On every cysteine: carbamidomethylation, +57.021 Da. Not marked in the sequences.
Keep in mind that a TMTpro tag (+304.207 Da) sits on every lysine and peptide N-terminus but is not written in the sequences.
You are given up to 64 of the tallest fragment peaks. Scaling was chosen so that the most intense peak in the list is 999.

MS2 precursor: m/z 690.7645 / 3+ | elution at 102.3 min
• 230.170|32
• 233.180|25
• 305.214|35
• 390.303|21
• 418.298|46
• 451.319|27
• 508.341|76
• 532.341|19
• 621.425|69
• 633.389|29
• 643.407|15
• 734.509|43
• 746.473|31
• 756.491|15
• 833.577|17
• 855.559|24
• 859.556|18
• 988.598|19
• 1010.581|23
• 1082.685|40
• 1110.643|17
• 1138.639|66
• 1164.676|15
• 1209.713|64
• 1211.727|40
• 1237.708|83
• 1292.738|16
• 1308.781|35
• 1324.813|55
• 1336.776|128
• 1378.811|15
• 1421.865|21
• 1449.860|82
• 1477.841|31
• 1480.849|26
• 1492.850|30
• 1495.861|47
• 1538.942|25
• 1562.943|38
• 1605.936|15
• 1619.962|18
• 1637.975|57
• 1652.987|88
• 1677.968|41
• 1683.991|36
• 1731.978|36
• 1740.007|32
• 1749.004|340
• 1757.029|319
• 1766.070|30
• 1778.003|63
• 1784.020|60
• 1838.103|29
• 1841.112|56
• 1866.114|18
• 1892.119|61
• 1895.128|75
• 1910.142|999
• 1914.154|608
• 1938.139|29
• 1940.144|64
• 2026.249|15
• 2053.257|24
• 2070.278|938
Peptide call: INTILEQVVILGK + a sodium ion in place of a proton (+21.982 Da) (site open)
How sure: 0.90
Other candidates: n/a
Protein: Glutamate receptor 3 (Gria3, P19492)
Taxon: Rattus norvegicus
Labelled peaks: 451.319 = y1 | 508.341 = y2 | 621.425 = y3 | 734.509 = y4 | 833.577 = y5 | 1211.727 = y8 | 1324.813 = y9 | 1538.942 = y11 | 1652.987 = y12 | 418.298 = b1 | 532.341 = b2 | 633.389 = b3 | 746.473 = b4 | 859.556 = b5 | 1010.581 = b6 | 1138.639 = b7 | 1237.708 = b8 | 1336.776 = b9 | 1449.860 = b10 | 1562.943 = b11 | 1619.962 = b12 | 390.303 = a1 | 1110.643 = a7 | 1209.713 = a8 | 1308.781 = a9 | 1421.865 = a10 | 2070.278 = precursor | 305.214 = whole tag

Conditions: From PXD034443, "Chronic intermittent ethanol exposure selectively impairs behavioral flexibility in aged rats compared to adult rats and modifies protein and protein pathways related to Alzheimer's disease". This sample is of Rattus norvegicus origin. The digestion used trypsin. Measurements were performed with Q Exactive HF as the instrument.